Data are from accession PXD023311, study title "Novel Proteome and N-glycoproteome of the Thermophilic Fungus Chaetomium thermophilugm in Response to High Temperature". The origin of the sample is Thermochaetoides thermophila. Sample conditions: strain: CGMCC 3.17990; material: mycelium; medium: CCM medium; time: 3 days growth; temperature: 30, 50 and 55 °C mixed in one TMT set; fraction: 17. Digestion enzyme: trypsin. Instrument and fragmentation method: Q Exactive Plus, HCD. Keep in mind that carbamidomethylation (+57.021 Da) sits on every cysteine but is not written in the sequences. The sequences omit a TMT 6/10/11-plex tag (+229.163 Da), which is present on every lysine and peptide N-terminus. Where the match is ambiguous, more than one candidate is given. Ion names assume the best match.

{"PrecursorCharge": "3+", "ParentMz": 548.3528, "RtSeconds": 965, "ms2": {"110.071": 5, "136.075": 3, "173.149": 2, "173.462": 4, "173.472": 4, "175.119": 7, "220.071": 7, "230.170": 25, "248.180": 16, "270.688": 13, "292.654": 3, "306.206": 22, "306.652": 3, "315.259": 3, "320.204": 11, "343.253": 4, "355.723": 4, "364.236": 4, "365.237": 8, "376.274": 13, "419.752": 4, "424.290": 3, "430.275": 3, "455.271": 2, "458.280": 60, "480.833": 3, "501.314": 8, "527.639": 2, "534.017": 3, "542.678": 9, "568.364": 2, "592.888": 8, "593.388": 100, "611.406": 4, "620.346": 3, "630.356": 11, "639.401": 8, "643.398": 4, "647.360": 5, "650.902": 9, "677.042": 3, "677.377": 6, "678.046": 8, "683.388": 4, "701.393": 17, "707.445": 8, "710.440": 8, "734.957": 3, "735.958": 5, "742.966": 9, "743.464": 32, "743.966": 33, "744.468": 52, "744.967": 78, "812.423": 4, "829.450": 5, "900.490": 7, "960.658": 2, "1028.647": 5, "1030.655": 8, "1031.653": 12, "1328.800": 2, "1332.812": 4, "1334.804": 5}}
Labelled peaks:
ion	m/z
y6²⁺	593.388
b2	458.280
cleaved tag	230.170
y1	376.274
precursor-NH3³⁺	542.678
y7²⁺	650.902
b1	343.253
b4	683.388
y4²⁺	480.833
y3²⁺	424.290
a1	315.259
y4	960.658
Candidate peptides:
  LDPQLNKK | 99%
Modifications: only the fixed ones; Calculated monoisotopic mass: 1642.0386 Da; Precursor mass error: -1.2 ppm; Intensity explained: 32%; Bond coverage: 5 of 7; Taxon: Chaetomium thermophilum; Precursor neutral mass: 1642.037 Da; Residues whose order the peaks leave open: P3-Q4, N6-K7